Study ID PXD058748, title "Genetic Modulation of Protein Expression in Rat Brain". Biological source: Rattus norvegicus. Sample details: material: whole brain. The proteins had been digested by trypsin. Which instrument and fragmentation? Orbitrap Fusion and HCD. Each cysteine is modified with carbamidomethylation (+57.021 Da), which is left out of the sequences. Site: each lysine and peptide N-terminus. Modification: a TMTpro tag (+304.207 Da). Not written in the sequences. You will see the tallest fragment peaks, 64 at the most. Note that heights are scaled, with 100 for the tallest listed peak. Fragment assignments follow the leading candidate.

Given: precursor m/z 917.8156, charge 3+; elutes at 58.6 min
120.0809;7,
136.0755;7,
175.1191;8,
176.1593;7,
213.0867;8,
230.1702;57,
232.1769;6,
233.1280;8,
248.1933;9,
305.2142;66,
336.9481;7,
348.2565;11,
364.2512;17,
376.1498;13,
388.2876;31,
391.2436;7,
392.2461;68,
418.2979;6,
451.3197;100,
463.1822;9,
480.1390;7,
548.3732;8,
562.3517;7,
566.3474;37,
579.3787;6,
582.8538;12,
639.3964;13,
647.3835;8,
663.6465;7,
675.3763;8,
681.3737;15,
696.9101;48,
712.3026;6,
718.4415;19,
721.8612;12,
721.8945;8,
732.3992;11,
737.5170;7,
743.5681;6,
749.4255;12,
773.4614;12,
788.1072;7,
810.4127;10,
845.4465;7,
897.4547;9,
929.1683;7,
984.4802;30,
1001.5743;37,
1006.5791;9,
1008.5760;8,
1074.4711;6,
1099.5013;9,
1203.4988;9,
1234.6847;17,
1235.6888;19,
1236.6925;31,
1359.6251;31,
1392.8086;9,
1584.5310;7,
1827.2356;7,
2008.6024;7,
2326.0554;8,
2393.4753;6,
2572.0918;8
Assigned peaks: y1+ = 451.3197, y2+ = 566.3474, y3+ = 681.3737, y4+ = 810.4127, y5+ = 897.4547, y6+ = 984.4802, y7+ = 1099.5013, y9+ = 1359.6251, b1+ = 392.2461, b3+ = 675.3763, b4+ = 732.3992, b5++ = 582.8538, b6++ = 639.3964, b7+ = 1392.8086, b7++ = 696.9101, a1+ = 364.2512, a3+ = 647.3835, int(DP) = 213.0867, int(DPY) = 376.1498, int(PYDS) = 463.1822, int(GKLD) = 718.4415, int(PWGK) = 773.4614, int(PWGKLD) = 1001.5743, immonium Y = 136.0755, intact tag = 305.2142
Leading candidate: SPWGKLDPYDSSEDDK (99%)
PTMs: only the fixed ones
Molecular formula: C104[13C]21H190N22[15N]6O40
Share of listed intensity explained: 60%
Backbone bonds with an ion: 13 of 15
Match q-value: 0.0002
Source protein: Septin-4 (Septin4, A0A096MJN4)
Residues: 88-103
Observed mass: 2750.425 Da
Residues the ladder does not order: P2-W3, P8-Y9